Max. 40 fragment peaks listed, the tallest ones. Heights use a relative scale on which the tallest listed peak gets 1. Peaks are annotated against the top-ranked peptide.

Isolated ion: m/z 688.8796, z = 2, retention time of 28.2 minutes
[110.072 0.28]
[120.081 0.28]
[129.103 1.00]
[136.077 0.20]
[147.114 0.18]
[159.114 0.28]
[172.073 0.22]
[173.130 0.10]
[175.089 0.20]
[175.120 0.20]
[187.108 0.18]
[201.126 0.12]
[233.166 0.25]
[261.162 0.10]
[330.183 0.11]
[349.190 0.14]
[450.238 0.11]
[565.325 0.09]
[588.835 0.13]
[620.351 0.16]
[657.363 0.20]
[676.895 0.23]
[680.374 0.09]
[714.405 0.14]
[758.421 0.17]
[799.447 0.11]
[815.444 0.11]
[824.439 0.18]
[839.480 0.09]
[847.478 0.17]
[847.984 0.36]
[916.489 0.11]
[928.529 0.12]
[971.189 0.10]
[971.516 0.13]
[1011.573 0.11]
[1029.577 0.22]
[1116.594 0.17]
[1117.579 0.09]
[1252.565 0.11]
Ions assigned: 147.114: y1 +K, 916.489: y9, 1029.577: y10 +L, 1116.594: y11 +S, 261.162: b2 +FL, 129.103: y1-H2O, 201.126: y2-NH3, 450.238: y9-NH3 2+, 1011.573: y10-H2O, 330.183: b3-H2O, 233.166: a2, 680.374: prec-NH3 2+, 120.081: F immonium
Peptide call: FLSLVQDAAVDAK (90%)
Modified residues: none | Calculated mass: 1375.7347 Da | Precursor error: +7.2 ppm | Share of listed intensity explained: 39% | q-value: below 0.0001 | Organism: Acididesulfobacillus acetoxydans

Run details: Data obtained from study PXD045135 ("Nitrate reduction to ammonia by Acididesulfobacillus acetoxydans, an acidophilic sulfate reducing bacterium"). The sample analysed here came from Acididesulfobacillus acetoxydans. Peptides were generated by digestion with trypsin. For these measurements the instrument was Orbitrap Exploris 480 and fragmentation was done by HCD.